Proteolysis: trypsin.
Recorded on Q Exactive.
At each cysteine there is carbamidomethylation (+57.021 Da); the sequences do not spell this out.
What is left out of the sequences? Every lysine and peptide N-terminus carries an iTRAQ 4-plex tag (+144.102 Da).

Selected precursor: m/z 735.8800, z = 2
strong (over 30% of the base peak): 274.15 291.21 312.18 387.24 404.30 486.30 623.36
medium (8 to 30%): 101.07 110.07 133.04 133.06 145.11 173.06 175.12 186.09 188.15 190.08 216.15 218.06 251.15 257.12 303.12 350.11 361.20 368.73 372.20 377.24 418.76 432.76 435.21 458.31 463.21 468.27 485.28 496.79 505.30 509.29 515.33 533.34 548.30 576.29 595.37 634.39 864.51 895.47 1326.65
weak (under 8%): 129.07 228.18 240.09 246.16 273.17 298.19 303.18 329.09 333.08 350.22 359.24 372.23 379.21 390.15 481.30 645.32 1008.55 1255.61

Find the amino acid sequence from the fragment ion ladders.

The precursor's neutral mass is 1469.745 Da, given m/z 735.8800 and charge 2+.

With water plus a proton (19.018) as the starting point, the y ladder from the C-terminus reads:
y1 291.21: +272.19 = K(+144.10)
y2 404.30: +113.09 = L/I
y3 533.34: +129.04 = E
y4 634.39: +101.05 = T
y6 895.47: +261.08 = a gap consistent with C(+57.02) + T, or M(+15.99) + N
y7 1008.55: +113.08 = L/I
y9 1255.61: +247.06 = a gap consistent with C(+57.02) + S
Subtracting the last y ion from MH+: 215.14 = A with the terminal +144.10

Start at 1.007 (a proton) and follow the b series from the N-terminus:
b1 216.15: +215.14 = A with the terminal +144.10
b2 303.18: +87.03 = S
b3 463.21: +160.03 = C(+57.02)
b4 576.29: +113.08 = L/I

That gives ASCL(261.08 Da)TELK; these steps do not settle the rest. L stands for leucine or isoleucine, which have the same mass.

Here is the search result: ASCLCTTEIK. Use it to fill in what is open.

261.08 = C[+57.0215]T (calculated 261.078)
Its calculated mass is 1469.746 Da, and the precursor gives 1469.745.

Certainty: 0.99
Fragment ions:
- y1, 291.21
- y2, 404.30
- b3, 463.21
- cleaved tag, 145.11
- imm. C(cam), 133.04
- b4, 576.29
- b1, 216.15
- a3, 435.21
- y4, 634.39
- y6, 895.47
- y3, 533.34
- a1, 188.15
- a4, 548.30
- y3-18, 515.33
- y9, 1255.61
- b2, 303.18
- y7, 1008.55